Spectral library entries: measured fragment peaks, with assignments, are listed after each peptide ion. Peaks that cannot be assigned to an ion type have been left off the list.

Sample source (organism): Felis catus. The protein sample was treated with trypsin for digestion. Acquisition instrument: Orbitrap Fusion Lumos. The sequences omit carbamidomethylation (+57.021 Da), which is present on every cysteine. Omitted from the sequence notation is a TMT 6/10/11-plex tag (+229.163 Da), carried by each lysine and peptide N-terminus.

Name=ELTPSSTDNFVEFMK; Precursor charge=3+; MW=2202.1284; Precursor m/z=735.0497
mz = 104.052 intensity = 1 label = imm. M
mz = 120.080 intensity = 37 label = imm. F
mz = 171.076 intensity = 3 label = internal ST-H2O
mz = 185.091 intensity = 2 label = internal PS
mz = 189.086 intensity = 2 label = internal ST
mz = 201.122 intensity = 4 label = internal VE-CO
mz = 217.081 intensity = 3 label = internal TD
mz = 219.148 intensity = 5 label = internal FV-CO
mz = 229.117 intensity = 6 label = internal VE
mz = 230.076 intensity = 4 label = internal DN
mz = 230.169 intensity = 18 label = intact tag
mz = 234.123 intensity = 4 label = internal NF-CO
mz = 247.143 intensity = 2 label = internal FV
mz = 262.118 intensity = 3 label = internal NF
mz = 286.102 intensity = 3 label = internal STD-H2O
mz = 304.113 intensity = 2 label = internal STD
mz = 313.113 intensity = 2 label = internal TDN-H2O
mz = 331.124 intensity = 6 label = internal TDN
mz = 331.217 intensity = 2 label = a_1
mz = 359.212 intensity = 12 label = b_1
mz = 376.275 intensity = 55 label = y_1
mz = 377.144 intensity = 2 label = internal DNF
mz = 418.155 intensity = 2 label = internal STDN
mz = 444.301 intensity = 3 label = a_2
mz = 472.296 intensity = 21 label = b_2
mz = 478.192 intensity = 2 label = internal TDNF
mz = 488.198 intensity = 9 label = internal PSSTD
mz = 507.315 intensity = 54 label = y_2
mz = 545.348 intensity = 5 label = a_3
mz = 555.333 intensity = 10 label = b_3-H2O
mz = 573.343 intensity = 100 label = b_3
mz = 602.240 intensity = 8 label = internal PSSTDN
mz = 654.383 intensity = 63 label = y_3
mz = 729.433 intensity = 4 label = a_5
mz = 739.417 intensity = 8 label = b_5-H2O
mz = 757.427 intensity = 33 label = b_5
mz = 765.415 intensity = 15 label = y_4-H2O
mz = 783.425 intensity = 84 label = y_4
mz = 816.464 intensity = 3 label = a_6
mz = 826.448 intensity = 13 label = b_6-H2O
mz = 844.459 intensity = 19 label = b_6
mz = 882.493 intensity = 39 label = y_5
mz = 927.496 intensity = 5 label = b_7-H2O
mz = 945.505 intensity = 8 label = b_7
mz = 1029.561 intensity = 4 label = y_6
mz = 1042.523 intensity = 4 label = b_8-H2O
mz = 1060.533 intensity = 30 label = b_8
mz = 1143.606 intensity = 2 label = y_7
mz = 1146.583 intensity = 3 label = a_9
mz = 1156.567 intensity = 2 label = b_9-H2O
mz = 1157.551 intensity = 3 label = b_9-NH3
mz = 1174.575 intensity = 34 label = b_9
mz = 1293.646 intensity = 3 label = a_10
mz = 1321.643 intensity = 8 label = b_10
//
Assignment confidence: 99%

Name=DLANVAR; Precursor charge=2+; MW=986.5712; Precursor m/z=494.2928
mz = 112.087 intensity = 7 label = imm. R-NH3
mz = 157.108 intensity = 4 label = y_1-H2O
mz = 158.092 intensity = 18 label = y_1-NH3
mz = 175.119 intensity = 84 label = y_1
mz = 229.129 intensity = 14 label = y_2-NH3
mz = 230.170 intensity = 43 label = intact tag
mz = 246.156 intensity = 5 label = y_2
mz = 345.197 intensity = 34 label = b_1
mz = 458.282 intensity = 22 label = b_2
mz = 459.271 intensity = 4 label = y_4
mz = 485.778 intensity = 8 label = prec-NH3²⁺
mz = 529.319 intensity = 39 label = b_3
mz = 530.304 intensity = 13 label = y_5
mz = 615.367 intensity = 12 label = a_4
mz = 643.364 intensity = 100 label = b_4
mz = 714.434 intensity = 19 label = a_5
mz = 742.430 intensity = 52 label = b_5
mz = 813.466 intensity = 26 label = b_6
//
Assignment confidence: 98%

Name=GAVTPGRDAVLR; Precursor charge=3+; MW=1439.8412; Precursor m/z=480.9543
mz = 112.087 intensity = 15 label = imm. R-NH3
mz = 155.081 intensity = 17 label = internal PG
mz = 158.092 intensity = 14 label = y_1-NH3
mz = 175.119 intensity = 83 label = y_1
mz = 230.170 intensity = 64 label = intact tag
mz = 271.176 intensity = 20 label = y_2-NH3
mz = 287.192 intensity = 8 label = b_1
mz = 330.235 intensity = 8 label = a_2
mz = 356.708 intensity = 9 label = y_6-NH3²⁺
mz = 358.228 intensity = 58 label = b_2
mz = 387.272 intensity = 9 label = y_3
mz = 429.303 intensity = 22 label = a_3
mz = 433.745 intensity = 38 label = y_8-NH3²⁺
mz = 434.764 intensity = 11 label = b_7²⁺
mz = 442.259 intensity = 24 label = y_8²⁺
mz = 457.297 intensity = 100 label = b_3
mz = 458.308 intensity = 68 label = y_4
mz = 474.950 intensity = 17 label = prec-H2O³⁺
mz = 484.269 intensity = 6 label = y_9-NH3²⁺
mz = 492.278 intensity = 55 label = b_8²⁺
mz = 527.796 intensity = 48 label = b_9²⁺
mz = 530.351 intensity = 17 label = a_4
mz = 540.337 intensity = 10 label = b_4-H2O
mz = 558.345 intensity = 67 label = b_4
mz = 573.335 intensity = 47 label = y_5
mz = 577.329 intensity = 68 label = b_10²⁺
mz = 633.871 intensity = 35 label = b_11²⁺
mz = 729.443 intensity = 6 label = y_6
mz = 769.431 intensity = 45 label = y_7-NH3
mz = 866.483 intensity = 88 label = y_8-NH3
mz = 967.533 intensity = 18 label = y_9-NH3
mz = 1037.559 intensity = 10 label = b_9-NH3
mz = 1054.590 intensity = 6 label = b_9
//
Assignment confidence: 99%

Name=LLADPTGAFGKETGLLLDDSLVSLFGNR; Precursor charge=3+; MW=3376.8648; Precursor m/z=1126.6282
mz = 120.081 intensity = 2 label = imm. F
mz = 175.119 intensity = 9 label = y_1
mz = 230.170 intensity = 45 label = intact tag
mz = 272.135 intensity = 4 label = y_2-NH3
mz = 315.259 intensity = 18 label = a_1
mz = 329.156 intensity = 4 label = y_3-NH3
mz = 343.254 intensity = 34 label = b_1
mz = 346.181 intensity = 5 label = y_3
mz = 456.338 intensity = 27 label = b_2
mz = 493.253 intensity = 7 label = y_4
mz = 527.374 intensity = 15 label = b_3
mz = 642.401 intensity = 100 label = b_4
mz = 693.369 intensity = 7 label = y_6
mz = 792.437 intensity = 4 label = y_7
mz = 829.976 intensity = 12 label = b_12²⁺
mz = 880.500 intensity = 7 label = b_13²⁺
mz = 909.014 intensity = 10 label = b_14²⁺
mz = 965.551 intensity = 4 label = b_15²⁺
mz = 966.057 intensity = 9 label = b_15²⁺ M+1
mz = 992.550 intensity = 32 label = y_9
mz = 1022.090 intensity = 4 label = b_16²⁺
mz = 1022.597 intensity = 8 label = b_16²⁺ M+1
mz = 1107.576 intensity = 21 label = y_10
mz = 1120.958 intensity = 9 label = prec-NH3³⁺
mz = 1205.651 intensity = 4 label = y_20²⁺
mz = 1222.599 intensity = 6 label = y_11
mz = 1335.691 intensity = 6 label = y_12
mz = 1360.233 intensity = 10 label = y_24-NH3²⁺
mz = 1368.739 intensity = 22 label = y_24²⁺
//
Assignment confidence: 99%

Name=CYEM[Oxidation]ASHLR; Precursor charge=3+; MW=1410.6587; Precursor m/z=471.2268
mz = 102.055 intensity = 17 label = imm. E
mz = 110.071 intensity = 40 label = imm. H
mz = 136.076 intensity = 40 label = imm. Y
mz = 158.092 intensity = 7 label = y_1-NH3
mz = 175.119 intensity = 40 label = y_1
mz = 213.134 intensity = 19 label = y_3²⁺
mz = 225.098 intensity = 12 label = internal SH
mz = 230.170 intensity = 41 label = intact tag
mz = 251.150 intensity = 6 label = internal HL
mz = 256.651 intensity = 17 label = y_4²⁺
mz = 288.203 intensity = 24 label = y_2
mz = 292.169 intensity = 5 label = y_5²⁺
mz = 296.136 intensity = 7 label = internal ASH
mz = 338.183 intensity = 5 label = internal SHL
mz = 362.206 intensity = 9 label = a_1
mz = 390.201 intensity = 85 label = b_1
mz = 408.235 intensity = 10 label = y_3-NH3
mz = 425.262 intensity = 40 label = y_3
mz = 449.895 intensity = 41 label = prec-CH4SO³⁺
mz = 494.283 intensity = 7 label = y_4-H2O
mz = 495.268 intensity = 6 label = y_4-NH3
mz = 512.294 intensity = 78 label = y_4
mz = 525.270 intensity = 24 label = a_2
mz = 553.265 intensity = 86 label = b_2
mz = 565.321 intensity = 7 label = y_5-H2O
mz = 566.307 intensity = 5 label = y_5-NH3
mz = 583.331 intensity = 67 label = y_5
mz = 654.312 intensity = 20 label = a_3
mz = 666.369 intensity = 36 label = y_6-CH4SO
mz = 682.307 intensity = 100 label = b_3
mz = 730.365 intensity = 8 label = y_6
mz = 765.344 intensity = 20 label = b_4-CH4SO
mz = 795.414 intensity = 7 label = y_7-CH4SO
mz = 829.343 intensity = 9 label = b_4
mz = 836.382 intensity = 9 label = b_5-CH4SO
mz = 900.383 intensity = 6 label = b_5
mz = 923.414 intensity = 5 label = b_6-CH4SO
mz = 958.479 intensity = 5 label = y_8-CH4SO
//
Assignment confidence: 99%